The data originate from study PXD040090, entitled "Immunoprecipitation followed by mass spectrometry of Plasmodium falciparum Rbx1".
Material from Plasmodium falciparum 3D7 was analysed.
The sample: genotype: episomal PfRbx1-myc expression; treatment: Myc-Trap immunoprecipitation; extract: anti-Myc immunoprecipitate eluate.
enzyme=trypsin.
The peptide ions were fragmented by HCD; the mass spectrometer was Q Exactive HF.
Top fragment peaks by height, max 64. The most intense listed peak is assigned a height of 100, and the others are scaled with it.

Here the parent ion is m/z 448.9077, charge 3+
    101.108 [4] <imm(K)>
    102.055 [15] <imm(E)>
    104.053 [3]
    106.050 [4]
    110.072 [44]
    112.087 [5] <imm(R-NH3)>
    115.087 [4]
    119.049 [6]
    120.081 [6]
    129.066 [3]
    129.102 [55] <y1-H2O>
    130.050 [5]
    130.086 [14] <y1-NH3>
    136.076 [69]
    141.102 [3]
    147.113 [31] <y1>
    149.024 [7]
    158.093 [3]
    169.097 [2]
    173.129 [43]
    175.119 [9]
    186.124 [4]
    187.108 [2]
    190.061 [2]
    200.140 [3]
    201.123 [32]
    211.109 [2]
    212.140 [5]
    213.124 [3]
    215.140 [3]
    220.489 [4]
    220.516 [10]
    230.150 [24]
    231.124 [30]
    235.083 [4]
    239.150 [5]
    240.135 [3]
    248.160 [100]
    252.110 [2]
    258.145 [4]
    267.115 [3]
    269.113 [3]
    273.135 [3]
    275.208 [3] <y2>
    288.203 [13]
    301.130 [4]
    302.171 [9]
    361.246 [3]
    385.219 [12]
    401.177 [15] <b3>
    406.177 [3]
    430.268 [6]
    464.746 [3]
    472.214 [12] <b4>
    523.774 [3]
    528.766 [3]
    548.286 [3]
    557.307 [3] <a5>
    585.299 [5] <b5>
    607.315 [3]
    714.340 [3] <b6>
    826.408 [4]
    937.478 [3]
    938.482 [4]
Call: REDALELNEKK
Probability: 0.90
Mass error: -2.4 ppm
Explained intensity: 24%
Bonds covered: 6 of 10
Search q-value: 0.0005
Stretches of unproven order: R1-D3, L7-E9